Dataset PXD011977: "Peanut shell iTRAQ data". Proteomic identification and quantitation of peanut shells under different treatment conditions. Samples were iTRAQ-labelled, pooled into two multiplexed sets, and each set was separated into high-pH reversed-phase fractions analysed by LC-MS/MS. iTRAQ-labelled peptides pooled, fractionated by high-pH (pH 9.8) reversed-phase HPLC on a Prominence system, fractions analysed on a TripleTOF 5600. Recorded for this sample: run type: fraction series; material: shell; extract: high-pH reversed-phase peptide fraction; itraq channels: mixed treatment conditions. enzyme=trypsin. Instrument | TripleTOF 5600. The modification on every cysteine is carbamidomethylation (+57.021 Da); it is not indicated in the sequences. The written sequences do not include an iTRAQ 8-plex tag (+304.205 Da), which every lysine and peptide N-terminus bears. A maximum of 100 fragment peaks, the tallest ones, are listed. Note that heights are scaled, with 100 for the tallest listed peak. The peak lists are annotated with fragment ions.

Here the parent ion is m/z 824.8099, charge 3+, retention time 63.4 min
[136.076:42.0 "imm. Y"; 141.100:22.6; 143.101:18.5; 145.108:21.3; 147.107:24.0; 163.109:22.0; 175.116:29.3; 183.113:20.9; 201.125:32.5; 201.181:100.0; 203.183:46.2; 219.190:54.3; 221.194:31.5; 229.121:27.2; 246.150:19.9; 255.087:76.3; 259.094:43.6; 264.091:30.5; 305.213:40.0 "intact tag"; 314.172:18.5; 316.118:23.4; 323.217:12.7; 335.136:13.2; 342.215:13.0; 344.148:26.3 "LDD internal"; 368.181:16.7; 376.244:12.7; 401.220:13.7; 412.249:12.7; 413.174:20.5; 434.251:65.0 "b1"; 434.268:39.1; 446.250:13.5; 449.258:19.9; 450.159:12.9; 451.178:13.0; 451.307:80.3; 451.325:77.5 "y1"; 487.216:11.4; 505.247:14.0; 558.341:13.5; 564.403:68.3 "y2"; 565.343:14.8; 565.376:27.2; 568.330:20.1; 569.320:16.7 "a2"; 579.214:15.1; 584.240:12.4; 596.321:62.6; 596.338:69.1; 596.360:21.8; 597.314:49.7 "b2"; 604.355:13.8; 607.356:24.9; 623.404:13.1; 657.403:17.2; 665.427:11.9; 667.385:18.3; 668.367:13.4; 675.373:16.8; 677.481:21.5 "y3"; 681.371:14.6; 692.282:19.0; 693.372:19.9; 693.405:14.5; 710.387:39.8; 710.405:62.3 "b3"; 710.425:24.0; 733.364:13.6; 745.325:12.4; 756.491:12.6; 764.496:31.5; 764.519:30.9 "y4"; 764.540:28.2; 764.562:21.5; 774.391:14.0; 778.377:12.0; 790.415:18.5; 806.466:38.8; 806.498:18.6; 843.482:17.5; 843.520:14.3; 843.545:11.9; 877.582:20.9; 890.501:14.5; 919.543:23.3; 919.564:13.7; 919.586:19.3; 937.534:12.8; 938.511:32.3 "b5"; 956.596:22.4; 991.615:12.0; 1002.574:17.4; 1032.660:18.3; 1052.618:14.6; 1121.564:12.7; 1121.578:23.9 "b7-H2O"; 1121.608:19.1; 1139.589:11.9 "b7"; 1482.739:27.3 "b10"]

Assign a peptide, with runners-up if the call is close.
#1 EYLIDNSLDDLISILK [99%]